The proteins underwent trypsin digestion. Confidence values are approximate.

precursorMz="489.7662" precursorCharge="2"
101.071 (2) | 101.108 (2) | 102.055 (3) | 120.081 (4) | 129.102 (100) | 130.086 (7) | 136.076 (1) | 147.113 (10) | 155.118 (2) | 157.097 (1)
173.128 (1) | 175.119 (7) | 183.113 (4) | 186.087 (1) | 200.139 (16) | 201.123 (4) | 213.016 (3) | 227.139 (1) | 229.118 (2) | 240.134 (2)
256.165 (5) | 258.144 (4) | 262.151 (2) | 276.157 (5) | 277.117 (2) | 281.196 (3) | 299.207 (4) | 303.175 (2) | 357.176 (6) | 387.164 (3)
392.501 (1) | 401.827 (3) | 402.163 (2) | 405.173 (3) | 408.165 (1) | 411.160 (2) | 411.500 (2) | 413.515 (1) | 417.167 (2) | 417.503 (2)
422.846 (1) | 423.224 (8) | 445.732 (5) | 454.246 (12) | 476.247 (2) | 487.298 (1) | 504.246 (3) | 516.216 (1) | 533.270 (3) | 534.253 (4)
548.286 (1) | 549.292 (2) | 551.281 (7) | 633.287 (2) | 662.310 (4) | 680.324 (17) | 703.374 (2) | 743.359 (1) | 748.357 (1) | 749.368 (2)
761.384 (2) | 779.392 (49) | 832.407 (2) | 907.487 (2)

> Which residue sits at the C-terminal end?
Residue: lysine (K).

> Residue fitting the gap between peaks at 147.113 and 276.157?
The peaks are 129.044 apart, matching glutamate (E) with residue mass 129.043.

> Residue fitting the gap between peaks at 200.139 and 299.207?
Measured gap 99.068 versus residue mass 99.068: a match to valine (V).

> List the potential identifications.
1) AKVEQFEK, probability 0.99

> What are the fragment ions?
101.071: immonium Q | 101.108: immonium K | 102.055: immonium E | 120.081: immonium F | 129.102: y1-H2O | 130.086: y1-NH3 | 147.113: y1 | 183.113: b2-NH3 | 200.139: b2 | 201.123: internal VE-CO | 229.118: internal VE | 258.144: y2-H2O | 276.157: y2 | 277.117: internal FE | 281.196: b3-H2O | 299.207: b3 | 357.176: internal VEQ | 387.164: internal EQF-H2O | 405.173: internal EQF | 423.224: y3 | 445.732: y7-NH3++ | 454.246: y7++ | 504.246: internal VEQF | 533.270: y4-H2O | 534.253: y4-NH3 | 551.281: y4 | 662.310: y5-H2O | 680.324: y5 | 703.374: b6 | 761.384: y6-H2O | 779.392: y6 | 907.487: y7

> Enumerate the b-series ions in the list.
b2, b3 and b6.

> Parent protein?
Dystonin (Dst, Q91ZU6, Mus musculus), residues 4197 to 4204.

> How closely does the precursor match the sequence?
Using the theoretical m/z of 489.7664, one obtains an error of -0.4 ppm.